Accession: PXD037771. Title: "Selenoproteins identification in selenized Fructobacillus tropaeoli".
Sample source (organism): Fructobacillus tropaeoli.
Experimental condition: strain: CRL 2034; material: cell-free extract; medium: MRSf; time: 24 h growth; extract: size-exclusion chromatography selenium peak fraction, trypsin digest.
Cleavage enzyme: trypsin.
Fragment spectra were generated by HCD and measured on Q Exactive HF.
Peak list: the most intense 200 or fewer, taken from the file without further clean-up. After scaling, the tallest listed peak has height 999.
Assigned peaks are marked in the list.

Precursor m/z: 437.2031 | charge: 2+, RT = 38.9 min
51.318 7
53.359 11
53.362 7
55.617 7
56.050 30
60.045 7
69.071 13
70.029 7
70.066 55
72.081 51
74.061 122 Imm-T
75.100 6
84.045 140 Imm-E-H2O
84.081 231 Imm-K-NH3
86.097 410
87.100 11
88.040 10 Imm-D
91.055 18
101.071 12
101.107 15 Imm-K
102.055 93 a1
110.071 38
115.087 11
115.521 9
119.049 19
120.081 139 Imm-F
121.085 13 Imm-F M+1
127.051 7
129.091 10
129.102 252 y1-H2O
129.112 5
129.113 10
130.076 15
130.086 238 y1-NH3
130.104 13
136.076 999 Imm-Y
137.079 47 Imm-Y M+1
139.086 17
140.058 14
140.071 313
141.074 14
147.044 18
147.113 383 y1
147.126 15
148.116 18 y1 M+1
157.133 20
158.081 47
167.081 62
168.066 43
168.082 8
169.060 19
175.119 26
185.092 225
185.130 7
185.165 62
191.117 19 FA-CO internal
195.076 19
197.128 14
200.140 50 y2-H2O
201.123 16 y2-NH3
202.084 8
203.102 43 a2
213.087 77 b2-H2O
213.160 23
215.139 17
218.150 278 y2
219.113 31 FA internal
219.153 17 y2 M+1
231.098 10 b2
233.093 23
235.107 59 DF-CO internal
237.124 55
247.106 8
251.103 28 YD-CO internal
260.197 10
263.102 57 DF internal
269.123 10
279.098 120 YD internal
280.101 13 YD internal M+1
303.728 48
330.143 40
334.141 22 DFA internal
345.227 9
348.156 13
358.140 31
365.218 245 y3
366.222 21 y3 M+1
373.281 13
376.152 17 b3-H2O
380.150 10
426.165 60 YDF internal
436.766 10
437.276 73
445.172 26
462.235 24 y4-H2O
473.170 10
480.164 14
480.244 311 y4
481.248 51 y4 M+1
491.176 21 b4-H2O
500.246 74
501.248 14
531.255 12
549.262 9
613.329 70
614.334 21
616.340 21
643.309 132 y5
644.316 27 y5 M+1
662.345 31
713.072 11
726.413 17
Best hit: ETYDFAK
Confidence in the match: 99%
Close rivals: n/a
Modifications: none; Mass error: +0.1 ppm; Explained intensity: 64%; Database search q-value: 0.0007